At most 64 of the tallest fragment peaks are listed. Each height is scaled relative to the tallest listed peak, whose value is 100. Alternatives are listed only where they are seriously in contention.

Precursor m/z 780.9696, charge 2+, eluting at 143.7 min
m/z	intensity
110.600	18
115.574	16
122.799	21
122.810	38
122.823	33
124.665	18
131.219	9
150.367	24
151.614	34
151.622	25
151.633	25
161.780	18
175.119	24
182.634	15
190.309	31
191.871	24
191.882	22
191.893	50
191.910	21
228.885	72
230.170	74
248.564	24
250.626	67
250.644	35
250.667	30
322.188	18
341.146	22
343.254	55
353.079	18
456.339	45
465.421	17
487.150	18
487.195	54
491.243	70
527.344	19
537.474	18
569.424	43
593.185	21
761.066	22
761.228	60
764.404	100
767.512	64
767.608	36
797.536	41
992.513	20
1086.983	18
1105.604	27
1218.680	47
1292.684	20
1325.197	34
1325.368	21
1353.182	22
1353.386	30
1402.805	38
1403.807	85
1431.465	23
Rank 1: (tmt)-LLLIDGNSIAFR
Confidence: 99%
Chemical formula: C69[13C]4H122N17[15N]O19
Precursor mass error: +0.5 ppm
Backbone bonds with an ion: 6 of 11
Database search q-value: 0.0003
Taxon: Lacticaseibacillus rhamnosus
Order not fixed by the main ion series: I4-D5, G6-A10
Fragment annotation: y1+ = 175.119 | y2+ = 322.188 | y7+ = 764.404 | y9+ = 992.513 | y10+ = 1105.604 | y11+ = 1218.680 | b1+ = 343.254 | b2+ = 456.339 | b3+ = 569.424 | b5+ = 797.536 | intact tag = 230.170

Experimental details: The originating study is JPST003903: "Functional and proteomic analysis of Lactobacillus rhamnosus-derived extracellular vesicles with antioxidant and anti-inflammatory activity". This sample is of Lacticaseibacillus rhamnosus origin. Sample details: strain: BS-Pro-8 (KCTC 15876BP); material: bacterial vesicles (extracellular vesicles and cell-derived vesicles, pooled); method: TMT 6-plex, nano-LC C18, Orbitrap Exploris 480; tmt channels: extracellular vesicles and cell-derived vesicles. The protease used was trypsin. Note that fragmentation was by HCD.